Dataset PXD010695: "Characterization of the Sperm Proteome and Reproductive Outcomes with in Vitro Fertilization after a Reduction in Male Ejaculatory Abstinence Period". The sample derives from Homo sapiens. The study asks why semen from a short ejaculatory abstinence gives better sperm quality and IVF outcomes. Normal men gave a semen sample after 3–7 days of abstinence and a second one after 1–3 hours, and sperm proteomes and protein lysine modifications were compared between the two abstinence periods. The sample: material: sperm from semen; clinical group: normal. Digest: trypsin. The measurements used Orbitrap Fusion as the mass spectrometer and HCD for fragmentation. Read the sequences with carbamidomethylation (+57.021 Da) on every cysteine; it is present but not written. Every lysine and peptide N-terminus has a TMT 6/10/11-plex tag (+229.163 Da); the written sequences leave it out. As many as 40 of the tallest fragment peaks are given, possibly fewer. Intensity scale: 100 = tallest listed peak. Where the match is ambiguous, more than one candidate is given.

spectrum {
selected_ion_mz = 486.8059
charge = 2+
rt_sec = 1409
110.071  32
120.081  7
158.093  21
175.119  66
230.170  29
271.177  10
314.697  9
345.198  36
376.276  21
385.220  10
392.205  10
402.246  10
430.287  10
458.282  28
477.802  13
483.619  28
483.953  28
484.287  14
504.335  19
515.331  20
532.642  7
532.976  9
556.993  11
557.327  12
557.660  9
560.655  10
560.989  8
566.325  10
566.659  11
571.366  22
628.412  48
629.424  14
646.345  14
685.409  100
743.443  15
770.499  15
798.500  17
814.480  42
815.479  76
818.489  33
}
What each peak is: {"175.119": "y1 +R", "402.246": "y4 +GGL", "515.331": "y5 +L", "628.412": "y6 +I", "345.198": "b1 +D", "458.282": "b2 +I", "571.366": "b3 +L", "685.409": "b5 +GG", "798.500": "b6 +L", "158.093": "y1-17", "271.177": "y2-17", "385.220": "y4-17", "430.287": "a2", "770.499": "a6", "477.802": "precursor-18(2+)", "230.170": "tag ion"}
Putative IDs:
1) DILGGLR, probability 60%
2) DILGGIR, probability 35%
Leucine and isoleucine cannot be told apart here.
Precursor neutral mass: 971.597 Da